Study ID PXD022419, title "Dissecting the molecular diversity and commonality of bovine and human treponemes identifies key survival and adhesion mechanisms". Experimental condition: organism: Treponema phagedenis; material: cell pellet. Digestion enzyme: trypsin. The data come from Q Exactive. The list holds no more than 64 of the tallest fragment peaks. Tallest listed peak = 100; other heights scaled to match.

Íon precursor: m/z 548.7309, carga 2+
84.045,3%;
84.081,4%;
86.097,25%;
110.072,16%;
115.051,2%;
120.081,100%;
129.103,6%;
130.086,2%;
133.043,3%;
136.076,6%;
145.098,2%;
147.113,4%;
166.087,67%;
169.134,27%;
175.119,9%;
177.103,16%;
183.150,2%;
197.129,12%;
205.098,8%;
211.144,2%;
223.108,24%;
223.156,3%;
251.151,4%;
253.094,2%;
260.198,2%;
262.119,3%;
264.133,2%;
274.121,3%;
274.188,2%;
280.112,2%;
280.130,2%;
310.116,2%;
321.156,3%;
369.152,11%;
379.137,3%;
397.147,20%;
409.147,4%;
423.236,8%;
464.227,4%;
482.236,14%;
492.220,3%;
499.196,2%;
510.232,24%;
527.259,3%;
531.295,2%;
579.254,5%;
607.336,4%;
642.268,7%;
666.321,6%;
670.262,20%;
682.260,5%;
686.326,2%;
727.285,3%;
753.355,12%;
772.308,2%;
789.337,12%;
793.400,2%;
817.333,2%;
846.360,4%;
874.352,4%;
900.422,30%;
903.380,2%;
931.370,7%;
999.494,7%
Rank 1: SGDHLC[Carbamidomethyl]FGGF
Match confidence: confident, 99%
Could also be: none found
Chemical formula: C48H65N13O15S; Intensity explained: 66%
Assigned peaks: 86.10 (imm L/I); 110.07 (imm H); 115.05 (GG internal); 120.08 (imm F); 133.04 (imm C(cam)); 166.09 (y1); 205.10 (y2-H2O); 223.11 (y2); 223.16 (HL-CO internal); 251.15 (HL internal); 253.09 (DH internal); 262.12 (y3-H2O); 274.12 (LC[Carbamidomethyl] internal); 280.13 (y3); 310.12 (GDH internal); 369.15 (a4); 379.14 (b4-H2O); 397.15 (b4); 482.24 (a5); 492.22 (b5-H2O); 510.23 (b5); 642.27 (a6); 670.26 (b6); 789.34 (a7); 817.33 (b7); 846.36 (a8); 874.35 (b8); 903.38 (a9); 931.37 (b9)